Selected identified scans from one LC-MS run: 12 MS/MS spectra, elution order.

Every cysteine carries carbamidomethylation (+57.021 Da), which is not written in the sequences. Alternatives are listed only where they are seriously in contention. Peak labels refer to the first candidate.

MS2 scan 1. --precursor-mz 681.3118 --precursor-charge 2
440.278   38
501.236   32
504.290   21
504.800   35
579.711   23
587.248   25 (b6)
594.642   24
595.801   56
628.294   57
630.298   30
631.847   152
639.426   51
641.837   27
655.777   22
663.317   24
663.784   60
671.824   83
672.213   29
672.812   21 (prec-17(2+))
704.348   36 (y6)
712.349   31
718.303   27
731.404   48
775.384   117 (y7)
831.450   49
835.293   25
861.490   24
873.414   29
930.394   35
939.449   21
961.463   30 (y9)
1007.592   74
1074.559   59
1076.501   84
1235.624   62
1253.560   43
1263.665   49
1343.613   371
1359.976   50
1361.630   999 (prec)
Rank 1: QASNGEASDVEVR
How sure: 0.90
Modifications: none
Elemental formula: C53H88N18O24
Precursor mass error: -9.4 ppm
Bonds covered: 3 of 12
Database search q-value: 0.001

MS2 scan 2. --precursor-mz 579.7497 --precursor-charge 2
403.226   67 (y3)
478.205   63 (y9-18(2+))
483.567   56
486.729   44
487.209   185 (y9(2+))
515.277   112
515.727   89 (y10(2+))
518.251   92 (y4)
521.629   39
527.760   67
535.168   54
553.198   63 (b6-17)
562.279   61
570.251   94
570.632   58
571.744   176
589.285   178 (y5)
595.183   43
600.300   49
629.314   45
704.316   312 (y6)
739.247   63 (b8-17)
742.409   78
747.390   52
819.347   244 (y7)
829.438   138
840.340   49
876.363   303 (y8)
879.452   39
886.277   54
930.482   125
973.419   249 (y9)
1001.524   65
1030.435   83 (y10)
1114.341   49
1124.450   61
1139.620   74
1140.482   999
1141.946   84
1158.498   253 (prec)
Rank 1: QGPGDDADIDR
How sure: 0.99
Modifications: none
Elemental formula: C45H71N15O21
Precursor mass error: -8.7 ppm
Bonds covered: 8 of 10
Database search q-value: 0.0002

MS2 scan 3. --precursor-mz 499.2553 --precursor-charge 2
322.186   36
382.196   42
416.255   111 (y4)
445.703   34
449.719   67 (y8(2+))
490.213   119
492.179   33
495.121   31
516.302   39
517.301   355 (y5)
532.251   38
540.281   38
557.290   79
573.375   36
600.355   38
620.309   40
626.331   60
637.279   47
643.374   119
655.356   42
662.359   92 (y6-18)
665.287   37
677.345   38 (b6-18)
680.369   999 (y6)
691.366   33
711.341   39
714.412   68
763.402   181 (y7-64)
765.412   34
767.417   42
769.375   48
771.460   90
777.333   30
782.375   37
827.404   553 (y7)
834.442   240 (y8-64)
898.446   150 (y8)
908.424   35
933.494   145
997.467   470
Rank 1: VAM[Oxidation]YTIAGR
How sure: 0.99
Modifications: oxidation on M3
Elemental formula: C43H72N12O13S
Precursor mass error: -10.2 ppm
Bonds covered: 5 of 8
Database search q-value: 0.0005

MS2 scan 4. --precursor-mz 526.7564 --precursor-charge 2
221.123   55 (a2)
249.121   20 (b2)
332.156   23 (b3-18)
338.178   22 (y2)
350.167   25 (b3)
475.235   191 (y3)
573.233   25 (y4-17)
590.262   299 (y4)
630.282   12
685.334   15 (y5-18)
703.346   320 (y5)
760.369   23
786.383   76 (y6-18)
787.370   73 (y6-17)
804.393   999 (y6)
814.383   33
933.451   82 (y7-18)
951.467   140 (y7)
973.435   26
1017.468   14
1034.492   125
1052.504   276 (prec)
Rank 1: TFTIDHYR
How sure: 0.99
Modifications: none
Elemental formula: C48H69N13O14
Precursor mass error: -9.9 ppm
Bonds covered: 6 of 7
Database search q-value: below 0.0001

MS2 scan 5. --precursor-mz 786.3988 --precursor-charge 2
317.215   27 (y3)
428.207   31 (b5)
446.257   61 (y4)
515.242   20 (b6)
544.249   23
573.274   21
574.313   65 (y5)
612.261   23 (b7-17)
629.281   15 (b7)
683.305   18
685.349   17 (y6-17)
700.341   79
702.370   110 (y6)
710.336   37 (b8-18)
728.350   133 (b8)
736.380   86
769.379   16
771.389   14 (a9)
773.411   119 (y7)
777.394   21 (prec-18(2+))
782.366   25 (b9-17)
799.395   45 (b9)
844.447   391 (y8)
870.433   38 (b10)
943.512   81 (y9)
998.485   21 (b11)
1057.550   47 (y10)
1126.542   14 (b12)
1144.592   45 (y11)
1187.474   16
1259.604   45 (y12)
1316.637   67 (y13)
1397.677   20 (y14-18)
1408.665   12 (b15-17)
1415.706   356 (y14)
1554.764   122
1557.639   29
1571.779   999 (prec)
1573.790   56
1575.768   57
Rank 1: GVVGDSNVAAQQEGLK
How sure: 0.99
Modifications: none
Elemental formula: C65H110N20O25
Precursor mass error: -7.7 ppm
Bonds covered: 12 of 15
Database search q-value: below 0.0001

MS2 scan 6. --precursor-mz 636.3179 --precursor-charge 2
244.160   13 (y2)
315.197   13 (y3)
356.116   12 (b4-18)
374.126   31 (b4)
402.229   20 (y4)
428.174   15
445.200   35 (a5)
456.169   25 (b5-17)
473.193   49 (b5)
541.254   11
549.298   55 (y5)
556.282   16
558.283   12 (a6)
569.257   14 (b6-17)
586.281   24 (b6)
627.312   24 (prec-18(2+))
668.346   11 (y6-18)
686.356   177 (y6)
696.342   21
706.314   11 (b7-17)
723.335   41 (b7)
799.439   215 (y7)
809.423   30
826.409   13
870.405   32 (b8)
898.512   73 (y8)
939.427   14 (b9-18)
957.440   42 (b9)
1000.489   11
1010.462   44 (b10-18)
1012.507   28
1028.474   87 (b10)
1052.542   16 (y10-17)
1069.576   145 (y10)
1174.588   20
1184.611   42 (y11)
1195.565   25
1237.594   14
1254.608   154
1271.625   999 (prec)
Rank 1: SDGNVIHFSAPK
How sure: 0.99
Modifications: none
Elemental formula: C56H86N16O18
Precursor mass error: -7.3 ppm
Bonds covered: 9 of 11
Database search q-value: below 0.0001

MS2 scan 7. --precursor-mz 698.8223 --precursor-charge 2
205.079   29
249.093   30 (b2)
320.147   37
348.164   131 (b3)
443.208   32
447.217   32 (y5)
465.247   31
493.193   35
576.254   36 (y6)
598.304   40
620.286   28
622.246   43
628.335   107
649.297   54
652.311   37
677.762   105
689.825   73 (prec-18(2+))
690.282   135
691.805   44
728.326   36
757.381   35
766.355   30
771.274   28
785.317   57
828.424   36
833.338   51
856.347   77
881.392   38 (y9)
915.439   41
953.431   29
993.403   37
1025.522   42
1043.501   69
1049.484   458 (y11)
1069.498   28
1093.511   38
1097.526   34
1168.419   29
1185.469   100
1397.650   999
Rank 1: [Gln->pyro-Glu]-QHVPAFSAEGGDAK
How sure: 0.90
Modifications: cyclisation to pyroglutamate on the N-terminus
Elemental formula: C61H89N17O21
Precursor mass error: -8.5 ppm
Bonds covered: 5 of 13
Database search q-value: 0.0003
Another precursor seems to contribute: LVDDVAYEADCK, 2+, precursor 699.31. Ions: b4 443.21, y5 622.25, y7 856.35, y10 1185.47

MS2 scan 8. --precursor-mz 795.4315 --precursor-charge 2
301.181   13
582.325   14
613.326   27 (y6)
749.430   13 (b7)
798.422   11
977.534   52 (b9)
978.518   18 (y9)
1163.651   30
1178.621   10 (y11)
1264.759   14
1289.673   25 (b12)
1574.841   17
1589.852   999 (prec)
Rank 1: LGQISLHIDPSQPGK
How sure: 0.90
Modifications: none
Elemental formula: C70H116N20O22
Precursor mass error: -5.6 ppm
Bonds covered: 5 of 14
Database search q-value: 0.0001

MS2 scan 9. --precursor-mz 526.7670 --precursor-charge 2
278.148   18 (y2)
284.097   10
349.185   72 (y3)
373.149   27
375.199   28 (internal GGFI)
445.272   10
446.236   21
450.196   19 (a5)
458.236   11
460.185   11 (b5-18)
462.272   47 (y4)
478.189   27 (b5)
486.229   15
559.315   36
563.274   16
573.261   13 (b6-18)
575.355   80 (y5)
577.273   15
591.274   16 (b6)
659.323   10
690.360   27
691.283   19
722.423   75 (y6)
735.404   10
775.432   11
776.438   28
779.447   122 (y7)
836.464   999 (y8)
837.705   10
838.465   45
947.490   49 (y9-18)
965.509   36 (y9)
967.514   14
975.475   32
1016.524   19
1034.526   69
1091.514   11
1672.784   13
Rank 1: SEGGFIIAMK
How sure: 0.99
Modifications: none
Elemental formula: C47H77N11O14S
Precursor mass error: -16.9 ppm
Bonds covered: 8 of 9
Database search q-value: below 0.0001

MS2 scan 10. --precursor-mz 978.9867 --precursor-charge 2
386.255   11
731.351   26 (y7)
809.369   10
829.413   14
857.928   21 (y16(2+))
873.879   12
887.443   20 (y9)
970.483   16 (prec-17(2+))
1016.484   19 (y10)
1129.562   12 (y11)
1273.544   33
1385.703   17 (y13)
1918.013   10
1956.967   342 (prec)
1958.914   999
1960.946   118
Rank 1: IESLEQQLEGVDTEAPAK
How sure: 0.90
Modifications: none
Elemental formula: C83H137N21O33
Precursor mass error: -5.1 ppm
Bonds covered: 6 of 17
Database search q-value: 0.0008

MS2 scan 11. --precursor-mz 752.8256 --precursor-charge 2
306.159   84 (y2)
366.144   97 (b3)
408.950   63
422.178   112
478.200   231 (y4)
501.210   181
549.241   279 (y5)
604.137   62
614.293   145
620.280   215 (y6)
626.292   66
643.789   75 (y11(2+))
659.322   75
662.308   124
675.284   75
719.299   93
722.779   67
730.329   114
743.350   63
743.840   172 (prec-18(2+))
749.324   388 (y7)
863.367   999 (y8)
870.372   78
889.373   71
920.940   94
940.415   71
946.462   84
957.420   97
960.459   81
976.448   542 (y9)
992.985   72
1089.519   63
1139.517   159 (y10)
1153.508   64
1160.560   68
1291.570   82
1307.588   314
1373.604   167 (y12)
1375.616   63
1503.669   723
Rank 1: MSFYLNEAAGDMR
How sure: 0.99
Modifications: none
Elemental formula: C64H97N17O21S2
Precursor mass error: -8.0 ppm
Bonds covered: 10 of 12
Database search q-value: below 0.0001

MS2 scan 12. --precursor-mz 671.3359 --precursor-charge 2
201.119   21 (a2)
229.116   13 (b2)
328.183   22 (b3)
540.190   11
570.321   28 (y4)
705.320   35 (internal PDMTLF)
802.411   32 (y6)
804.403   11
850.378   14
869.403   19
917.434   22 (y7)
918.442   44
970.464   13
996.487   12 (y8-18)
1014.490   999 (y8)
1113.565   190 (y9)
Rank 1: DLVPDMTLFYK
How sure: 0.99
Modifications: none
Elemental formula: C63H96N12O18S
Precursor mass error: -8.5 ppm
Bonds covered: 5 of 10
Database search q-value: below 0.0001

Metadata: Source organism: Periconia digitata. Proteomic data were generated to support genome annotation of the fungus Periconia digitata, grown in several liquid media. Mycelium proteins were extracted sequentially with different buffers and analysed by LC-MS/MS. Sample conditions: strain: Y3 (CNCM I-4278); material: mycelium. The proteins were cleaved with trypsin. Spectra from timsTOF Pro.